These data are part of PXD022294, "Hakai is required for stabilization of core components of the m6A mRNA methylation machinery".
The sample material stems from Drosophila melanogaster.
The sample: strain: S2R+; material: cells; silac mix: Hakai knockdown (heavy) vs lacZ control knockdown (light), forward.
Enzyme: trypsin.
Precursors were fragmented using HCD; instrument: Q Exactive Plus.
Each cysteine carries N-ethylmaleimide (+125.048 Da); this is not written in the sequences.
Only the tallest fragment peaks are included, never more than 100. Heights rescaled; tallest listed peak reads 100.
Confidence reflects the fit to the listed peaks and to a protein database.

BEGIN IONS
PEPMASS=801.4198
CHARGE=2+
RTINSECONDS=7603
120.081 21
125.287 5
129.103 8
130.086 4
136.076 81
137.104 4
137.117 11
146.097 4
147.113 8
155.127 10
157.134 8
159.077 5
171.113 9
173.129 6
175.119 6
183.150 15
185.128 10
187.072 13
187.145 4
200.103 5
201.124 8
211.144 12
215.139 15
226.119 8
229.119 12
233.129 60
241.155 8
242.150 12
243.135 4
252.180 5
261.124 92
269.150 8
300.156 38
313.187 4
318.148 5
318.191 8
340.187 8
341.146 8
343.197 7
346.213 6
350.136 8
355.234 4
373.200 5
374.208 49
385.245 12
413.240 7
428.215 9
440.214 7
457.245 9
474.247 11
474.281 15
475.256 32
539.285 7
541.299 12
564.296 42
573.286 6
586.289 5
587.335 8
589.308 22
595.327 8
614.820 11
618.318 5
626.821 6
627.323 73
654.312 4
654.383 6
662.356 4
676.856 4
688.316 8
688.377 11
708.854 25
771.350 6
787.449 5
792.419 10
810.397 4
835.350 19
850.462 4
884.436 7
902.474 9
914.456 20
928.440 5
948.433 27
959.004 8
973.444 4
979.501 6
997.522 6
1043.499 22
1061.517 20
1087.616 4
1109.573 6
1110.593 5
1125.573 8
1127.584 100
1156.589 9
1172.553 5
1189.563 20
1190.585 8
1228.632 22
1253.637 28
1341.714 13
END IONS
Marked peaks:
- y1+ +R[Label:13C(6)15N(4)], 185.13
- y2+ +G, 242.15
- y3+ +T, 343.20
- y5+ +TE, 573.29
- y6+ +D, 688.32
- y7+ +M[Oxidation], 835.35
- y8+ +I, 948.43
- y9+ +L, 1061.52
- b2+ +ID, 229.12
- b3+ +A, 300.16
- b4+ +I, 413.24
- b5+ +Q, 541.30
- b6+ +L, 654.38
- y7-CH4SO+, 771.35
- y8-CH4SO+, 884.44
- y9-CH4SO+, 997.52
- y9-H2O+, 1043.50
- y10-CH4SO+, 1125.57
- y10-NH3+, 1172.55
- y10-H2O++, 586.29
- a2+, 201.12
- a4+, 385.25
Peptide: IDAIQLIM[Oxidation]DTETGR[Label:13C(6)15N(4)]
ID confidence: 0.90
Next best: none in contention
Mods: oxidation on M8 and a heavy SILAC label on R14; Monoisotopic mass: 1600.8006 Da; Intensity explained: 19%; Cleavages seen: 11 of 13; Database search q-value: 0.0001; Taxon: Drosophila melanogaster; Measured neutral mass: 1600.825 Da; Residues the ladder does not order: I1-D2, T10-E11